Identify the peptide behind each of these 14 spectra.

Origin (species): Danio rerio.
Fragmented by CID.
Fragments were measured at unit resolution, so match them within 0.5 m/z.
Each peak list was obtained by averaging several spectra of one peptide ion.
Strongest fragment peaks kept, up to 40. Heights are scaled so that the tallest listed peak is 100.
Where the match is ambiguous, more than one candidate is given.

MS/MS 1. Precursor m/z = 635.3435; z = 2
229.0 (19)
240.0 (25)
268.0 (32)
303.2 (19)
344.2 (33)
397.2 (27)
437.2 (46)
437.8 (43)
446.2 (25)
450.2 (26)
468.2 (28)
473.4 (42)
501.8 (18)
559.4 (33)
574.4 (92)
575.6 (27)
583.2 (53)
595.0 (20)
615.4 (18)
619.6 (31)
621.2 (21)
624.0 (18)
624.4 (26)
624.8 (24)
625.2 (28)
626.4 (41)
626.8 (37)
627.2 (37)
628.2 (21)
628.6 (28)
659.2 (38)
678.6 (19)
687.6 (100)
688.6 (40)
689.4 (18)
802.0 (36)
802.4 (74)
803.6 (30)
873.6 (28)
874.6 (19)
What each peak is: {"y6": 687.6, "y5": 574.4, "y7": 802.4, "b6": 583.2, "y8++": 437.2, "y4": 473.4, "precursor-H2O++": 626.4, "y6 isotope": 688.6, "y6++": 344.2, "b3": 268.0, "y7 isotope": 803.6, "y8": 873.6, "b5": 468.2, "y5 isotope": 575.6, "b4": 397.2, "b5-H2O": 450.2, "a3": 240.0, "y8 isotope": 874.6, "y2": 303.2, "y9++": 501.8}
Likeliest peptide: Q(pyro)GVEADITGLRK (confidence 0.99)
Modified residues: cyclisation to pyroglutamate on Q1
Backbone bonds with an ion: 7 of 11
Taxon: Danio rerio

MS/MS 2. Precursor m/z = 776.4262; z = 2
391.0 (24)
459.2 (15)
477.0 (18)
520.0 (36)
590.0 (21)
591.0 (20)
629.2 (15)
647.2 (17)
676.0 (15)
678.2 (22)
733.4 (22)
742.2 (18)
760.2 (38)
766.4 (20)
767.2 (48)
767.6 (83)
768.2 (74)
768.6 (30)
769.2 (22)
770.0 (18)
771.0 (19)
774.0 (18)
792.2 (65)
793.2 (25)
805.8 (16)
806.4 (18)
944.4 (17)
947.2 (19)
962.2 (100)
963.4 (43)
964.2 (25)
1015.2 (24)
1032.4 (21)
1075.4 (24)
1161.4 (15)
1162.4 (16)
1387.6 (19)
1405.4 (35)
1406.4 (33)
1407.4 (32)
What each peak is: {"y9": 962.2, "precursor-H2O++": 767.6, "precursor-NH3++": 768.2, "y7": 792.2, "b7": 760.2, "y4": 520.0, "b13": 1405.4, "b13 isotope": 1406.4, "y7 isotope": 793.2, "y3": 391.0, "b10-NH3": 1015.2, "y10": 1075.4, "y6": 678.2, "b5": 590.0, "b10": 1032.4, "b13-H2O": 1387.6, "b7-H2O": 742.2, "b4": 477.0, "b6": 647.2, "b9-NH3 or y9-H2O": 944.4, "y12++": 676.0, "b4-H2O": 459.2, "b11": 1161.4, "b6-H2O": 629.2}
Likeliest peptide: ISYLLGLNSAEMLK (confidence 0.99)
Modified residues: none
Backbone bonds with an ion: 9 of 13

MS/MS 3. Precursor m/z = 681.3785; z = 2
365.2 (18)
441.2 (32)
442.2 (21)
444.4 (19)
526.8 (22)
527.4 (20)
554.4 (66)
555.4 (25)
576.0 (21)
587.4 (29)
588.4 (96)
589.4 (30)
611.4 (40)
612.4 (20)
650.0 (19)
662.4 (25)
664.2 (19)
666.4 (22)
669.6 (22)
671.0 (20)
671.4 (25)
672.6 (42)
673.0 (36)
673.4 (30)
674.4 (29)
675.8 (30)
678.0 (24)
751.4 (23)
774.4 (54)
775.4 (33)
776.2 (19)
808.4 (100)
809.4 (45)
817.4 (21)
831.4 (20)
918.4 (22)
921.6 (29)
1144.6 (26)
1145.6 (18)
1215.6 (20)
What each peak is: {"y8": 808.4, "y6": 588.4, "b5": 554.4, "b7": 774.4, "y8 isotope": 809.4, "precursor-H2O++": 672.6, "b6": 611.4, "b7 isotope": 775.4, "b4": 441.2, "y6 isotope": 589.4, "y9": 921.6, "b11": 1144.6, "b5 isotope": 555.4, "y7": 751.4, "y10++": 526.8, "b9": 918.4, "b6 isotope": 612.4, "b8": 831.4, "b12": 1215.6, "y4": 444.4, "b11 isotope": 1145.6}
Likeliest peptide: E(pyro)VVMLGYGSLIAK (confidence 0.99)
Modified residues: cyclisation to pyroglutamate on E1
Backbone bonds with an ion: 9 of 12

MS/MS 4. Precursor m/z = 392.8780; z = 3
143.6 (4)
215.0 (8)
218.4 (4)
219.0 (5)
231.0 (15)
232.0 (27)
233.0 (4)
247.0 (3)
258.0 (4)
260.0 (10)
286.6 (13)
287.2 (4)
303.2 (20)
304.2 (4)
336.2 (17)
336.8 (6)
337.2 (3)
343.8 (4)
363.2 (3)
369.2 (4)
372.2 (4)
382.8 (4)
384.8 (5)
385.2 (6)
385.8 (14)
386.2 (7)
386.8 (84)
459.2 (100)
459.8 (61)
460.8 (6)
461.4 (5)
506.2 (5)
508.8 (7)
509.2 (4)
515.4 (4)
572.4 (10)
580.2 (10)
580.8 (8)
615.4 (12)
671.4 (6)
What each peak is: {"y8++": 459.2, "precursor-H2O+++": 386.8, "a2": 232.0, "y2": 303.2, "y6++": 336.2, "y7++": 385.8, "y5++": 286.6, "y5": 572.4, "b2": 260.0, "y9++": 508.8, "y6": 671.4, "b4": 506.2, "y4": 515.4}
Likeliest peptide: C(cam)VFVVGPDKR (confidence 0.99)
Modified residues: carbamidomethylation on C1
Backbone bonds with an ion: 7 of 9

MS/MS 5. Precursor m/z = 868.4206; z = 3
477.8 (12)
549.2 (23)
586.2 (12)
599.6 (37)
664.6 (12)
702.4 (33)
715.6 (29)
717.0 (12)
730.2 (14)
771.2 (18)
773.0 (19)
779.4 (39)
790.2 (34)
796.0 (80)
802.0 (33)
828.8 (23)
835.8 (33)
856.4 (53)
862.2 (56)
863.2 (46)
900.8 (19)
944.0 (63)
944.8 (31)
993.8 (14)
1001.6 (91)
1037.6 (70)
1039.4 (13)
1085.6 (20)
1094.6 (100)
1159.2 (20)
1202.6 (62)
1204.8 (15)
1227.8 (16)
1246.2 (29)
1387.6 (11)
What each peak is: {"y18++": 1001.6, "y17++": 944.0, "y14++": 779.4, "y6": 702.4, "y15++": 835.8, "y22+++": 802.0, "y10++": 549.2, "y21+++": 773.0, "y16++": 900.8, "y12++": 664.6, "b13-H2O": 1387.6}
Likeliest peptide: LSSENADSEIETETPVKAPAPFDR (confidence 0.90)
Modified residues: none
Backbone bonds with an ion: 10 of 23

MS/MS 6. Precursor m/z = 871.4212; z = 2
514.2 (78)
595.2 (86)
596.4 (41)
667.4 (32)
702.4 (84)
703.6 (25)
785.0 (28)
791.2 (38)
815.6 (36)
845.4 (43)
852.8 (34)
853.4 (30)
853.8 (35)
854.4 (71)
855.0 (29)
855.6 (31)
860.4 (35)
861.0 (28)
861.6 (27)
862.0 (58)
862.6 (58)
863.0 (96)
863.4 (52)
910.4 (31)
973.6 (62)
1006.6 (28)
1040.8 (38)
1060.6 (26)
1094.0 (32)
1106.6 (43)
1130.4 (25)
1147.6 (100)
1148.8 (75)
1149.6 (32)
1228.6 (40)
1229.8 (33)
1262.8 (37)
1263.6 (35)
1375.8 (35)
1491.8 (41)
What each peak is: {"y11": 1147.6, "b5": 595.2, "y6": 702.4, "y4": 514.2, "y9": 973.6, "precursor-H2O++": 862.6, "b12": 1228.6, "y12": 1262.8, "y7": 815.6, "y13": 1375.8, "y10": 1060.6, "y6 isotope": 703.6}
Likeliest peptide: HNDLDSSGTISTPELR (confidence 0.99)
Modified residues: none
Backbone bonds with an ion: 8 of 15

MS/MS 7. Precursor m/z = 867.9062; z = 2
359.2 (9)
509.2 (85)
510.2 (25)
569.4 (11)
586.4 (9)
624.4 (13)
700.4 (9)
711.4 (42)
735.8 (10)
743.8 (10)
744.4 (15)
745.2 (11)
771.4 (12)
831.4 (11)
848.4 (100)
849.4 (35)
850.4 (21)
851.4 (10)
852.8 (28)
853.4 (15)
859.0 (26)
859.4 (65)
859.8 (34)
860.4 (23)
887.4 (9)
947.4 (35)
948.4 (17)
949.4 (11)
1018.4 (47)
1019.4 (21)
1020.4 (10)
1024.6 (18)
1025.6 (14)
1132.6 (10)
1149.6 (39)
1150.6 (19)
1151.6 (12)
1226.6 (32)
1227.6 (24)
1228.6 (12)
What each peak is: {"y7": 848.4, "y4": 509.2, "y9": 1018.4, "y6": 711.4, "y10": 1149.6, "y7 isotope": 849.4, "y8": 947.4, "precursor-NH3++": 859.8, "b11": 1226.6, "precursor-H2O++": 859.0, "y4 isotope": 510.2, "b11 isotope": 1227.6, "y9 isotope": 1019.4, "y10 isotope": 1150.6, "b9": 1024.6, "y8 isotope": 948.4, "b9 isotope": 1025.6, "y5": 624.4, "b7-NH3": 771.4, "b5-NH3": 569.4, "y7-NH3": 831.4, "y10-NH3": 1132.6, "b5": 586.4, "b8": 887.4, "b6-NH3": 700.4, "b3": 359.2}
Likeliest peptide: MVQNLMAVHSDYGNR (confidence 0.99)
Modified residues: none
Backbone bonds with an ion: 8 of 14
Taxon: Danio rerio

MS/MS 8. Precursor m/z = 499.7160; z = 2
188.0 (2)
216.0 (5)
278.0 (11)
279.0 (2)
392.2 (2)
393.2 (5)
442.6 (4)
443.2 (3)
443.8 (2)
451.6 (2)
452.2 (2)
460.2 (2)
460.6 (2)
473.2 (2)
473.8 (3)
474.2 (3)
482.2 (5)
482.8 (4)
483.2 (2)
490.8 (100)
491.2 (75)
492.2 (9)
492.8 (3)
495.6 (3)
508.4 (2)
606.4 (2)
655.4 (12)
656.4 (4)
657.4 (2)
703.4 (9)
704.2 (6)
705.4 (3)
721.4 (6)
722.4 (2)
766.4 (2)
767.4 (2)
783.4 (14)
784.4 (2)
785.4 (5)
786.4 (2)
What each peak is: {"precursor-H2O++": 490.8, "y6": 783.4, "y5": 655.4, "y2": 278.0, "b6-H2O": 703.4, "b6": 721.4, "y3": 393.2, "b2": 216.0, "y5 isotope": 656.4, "b4-NH3": 474.2, "y4": 508.4, "b5": 606.4, "b4-H2O": 473.2, "b6 isotope": 722.4, "y6 isotope": 784.4}
Likeliest peptide: NTQFDDMK (confidence 0.99)
Modified residues: none
Backbone bonds with an ion: 5 of 7

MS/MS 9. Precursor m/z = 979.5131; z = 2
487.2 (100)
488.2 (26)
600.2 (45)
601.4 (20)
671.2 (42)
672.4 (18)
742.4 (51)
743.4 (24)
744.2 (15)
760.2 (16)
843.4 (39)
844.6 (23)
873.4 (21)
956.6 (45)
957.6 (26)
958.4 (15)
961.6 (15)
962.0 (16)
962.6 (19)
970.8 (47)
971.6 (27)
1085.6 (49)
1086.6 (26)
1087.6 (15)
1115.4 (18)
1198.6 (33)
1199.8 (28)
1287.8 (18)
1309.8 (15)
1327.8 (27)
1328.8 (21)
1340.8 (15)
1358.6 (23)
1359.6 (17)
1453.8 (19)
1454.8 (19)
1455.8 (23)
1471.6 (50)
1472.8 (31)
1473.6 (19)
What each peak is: {"y4": 487.2, "y7": 742.4, "b14": 1471.6, "y10": 1085.6, "precursor-H2O++": 970.8, "y5": 600.2, "y9": 956.6, "y6": 671.2, "y8": 843.4, "y11": 1198.6, "y12": 1327.8, "y4 isotope": 488.2, "y9 isotope": 957.6, "y10 isotope": 1086.6, "y7 isotope": 743.4, "y8 isotope": 844.6, "b13": 1358.6, "y13": 1455.8, "y12 isotope": 1328.8, "b8": 873.4, "b10": 1115.4, "b13 isotope": 1359.6, "b7": 760.2}
Likeliest peptide: ATNSEKEIELTAALPSQR (confidence 0.99)
Modified residues: none
Backbone bonds with an ion: 10 of 17

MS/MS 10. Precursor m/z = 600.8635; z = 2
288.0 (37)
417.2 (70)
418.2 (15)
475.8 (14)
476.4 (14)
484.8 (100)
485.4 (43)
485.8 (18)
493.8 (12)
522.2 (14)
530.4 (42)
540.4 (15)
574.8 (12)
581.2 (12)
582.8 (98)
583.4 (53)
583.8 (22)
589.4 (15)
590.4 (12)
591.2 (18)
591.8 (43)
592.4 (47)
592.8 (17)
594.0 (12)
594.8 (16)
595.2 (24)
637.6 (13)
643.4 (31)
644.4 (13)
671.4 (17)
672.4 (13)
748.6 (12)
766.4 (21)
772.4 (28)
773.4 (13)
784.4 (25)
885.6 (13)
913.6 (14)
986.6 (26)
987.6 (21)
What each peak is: {"y3": 417.2, "precursor-H2O++": 591.8, "y4": 530.4, "y2 or a3": 288.0, "y5": 643.4, "y6": 772.4, "y8": 986.6, "b7": 784.4, "b7-H2O": 766.4, "b6": 671.4, "y3 isotope": 418.2, "b8": 913.6, "y5 isotope": 644.4, "y7": 885.6, "y6 isotope": 773.4, "y8++": 493.8}
Likeliest peptide: LTTLELLEIR (confidence 0.99)
Modified residues: none
Backbone bonds with an ion: 7 of 9

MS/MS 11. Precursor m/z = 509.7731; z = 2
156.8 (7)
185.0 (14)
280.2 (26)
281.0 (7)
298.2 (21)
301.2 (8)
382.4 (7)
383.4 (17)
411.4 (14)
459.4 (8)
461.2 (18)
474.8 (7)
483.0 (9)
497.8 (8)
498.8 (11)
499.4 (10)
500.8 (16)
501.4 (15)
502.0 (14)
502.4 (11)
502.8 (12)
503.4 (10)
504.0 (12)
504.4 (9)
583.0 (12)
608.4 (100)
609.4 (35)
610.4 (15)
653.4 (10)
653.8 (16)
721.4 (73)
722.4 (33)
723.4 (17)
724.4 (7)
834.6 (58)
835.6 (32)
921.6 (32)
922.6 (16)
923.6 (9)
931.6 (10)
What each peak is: {"y5": 608.4, "y6": 721.4, "y7": 834.6, "y5 isotope": 609.4, "y6 isotope": 722.4, "y8": 921.6, "y7 isotope": 835.6, "b3-H2O": 280.2, "b3": 298.2, "y4": 461.2, "y8 isotope": 922.6, "precursor-H2O++": 500.8, "b4": 411.4, "b2": 185.0, "y3": 301.2}
Likeliest peptide: PSLLFC(cam)GPK (confidence 0.99)
Modified residues: carbamidomethylation on C6
Backbone bonds with an ion: 6 of 8
Taxon: Danio rerio

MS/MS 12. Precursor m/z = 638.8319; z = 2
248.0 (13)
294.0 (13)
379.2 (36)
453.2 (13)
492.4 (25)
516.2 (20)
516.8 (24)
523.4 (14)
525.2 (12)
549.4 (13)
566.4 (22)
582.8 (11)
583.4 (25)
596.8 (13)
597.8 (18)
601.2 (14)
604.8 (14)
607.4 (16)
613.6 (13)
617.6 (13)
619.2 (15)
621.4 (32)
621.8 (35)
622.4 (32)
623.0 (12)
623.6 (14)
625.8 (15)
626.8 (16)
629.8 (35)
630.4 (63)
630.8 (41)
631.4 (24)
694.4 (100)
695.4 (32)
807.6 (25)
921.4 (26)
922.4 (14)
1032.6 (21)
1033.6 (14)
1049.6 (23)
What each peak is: {"y6": 694.4, "precursor-NH3++": 630.8, "y3": 379.2, "precursor-H2O++": 629.8, "y6 isotope": 695.4, "y8": 921.4, "y7": 807.6, "y4": 492.4, "b5": 583.4, "y9": 1049.6, "b5-NH3": 566.4, "y9-NH3": 1032.6, "y5": 607.4, "y9-NH3 isotope": 1033.6, "y8 isotope": 922.4, "b4-NH3": 453.2}
Likeliest peptide: LNQNLSDIMTK (confidence 0.99)
Modified residues: none
Backbone bonds with an ion: 7 of 10

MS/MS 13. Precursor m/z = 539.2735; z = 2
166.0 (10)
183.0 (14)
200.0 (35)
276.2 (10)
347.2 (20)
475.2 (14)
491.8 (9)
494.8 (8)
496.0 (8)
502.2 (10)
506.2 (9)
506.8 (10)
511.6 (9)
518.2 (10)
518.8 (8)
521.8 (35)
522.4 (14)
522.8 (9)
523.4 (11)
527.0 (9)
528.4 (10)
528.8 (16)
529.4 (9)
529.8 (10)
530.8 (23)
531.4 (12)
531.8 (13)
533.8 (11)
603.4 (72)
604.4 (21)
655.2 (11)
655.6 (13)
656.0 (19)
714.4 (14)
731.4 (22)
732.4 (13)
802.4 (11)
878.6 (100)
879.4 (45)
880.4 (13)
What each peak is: {"y7": 878.6, "y5": 603.4, "y7 isotope": 879.4, "b2": 200.0, "y6": 731.4, "y5 isotope": 604.4, "b3": 347.2, "y6-NH3": 714.4, "b4": 475.2, "b2-NH3": 183.0, "y6 isotope": 732.4, "b7": 802.4, "y2": 276.2, "y4": 506.2}
Likeliest peptide: AQFQPMVEK (confidence 0.99)
Modified residues: none
Backbone bonds with an ion: 5 of 8

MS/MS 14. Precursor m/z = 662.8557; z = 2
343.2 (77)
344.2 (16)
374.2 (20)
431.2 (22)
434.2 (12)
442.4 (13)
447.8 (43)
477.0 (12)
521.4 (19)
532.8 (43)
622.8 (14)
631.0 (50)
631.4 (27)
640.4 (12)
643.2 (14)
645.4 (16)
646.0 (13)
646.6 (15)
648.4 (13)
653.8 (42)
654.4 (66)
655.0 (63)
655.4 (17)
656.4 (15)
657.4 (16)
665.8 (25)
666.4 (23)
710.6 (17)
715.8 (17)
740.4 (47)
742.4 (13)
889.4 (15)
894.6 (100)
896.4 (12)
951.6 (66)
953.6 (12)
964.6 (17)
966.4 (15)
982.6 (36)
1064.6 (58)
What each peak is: {"y9": 894.6, "y3": 343.2, "y10": 951.6, "y11": 1064.6, "y7": 740.4, "y9++": 447.8, "y11++": 532.8, "precursor-H2O++": 653.8, "b10": 982.6, "b4": 431.2, "b3": 374.2, "y4": 442.4}
Likeliest peptide: LM(ox)LGPGPSNVPAR (confidence 0.99)
Modified residues: oxidation on M2
Backbone bonds with an ion: 6 of 12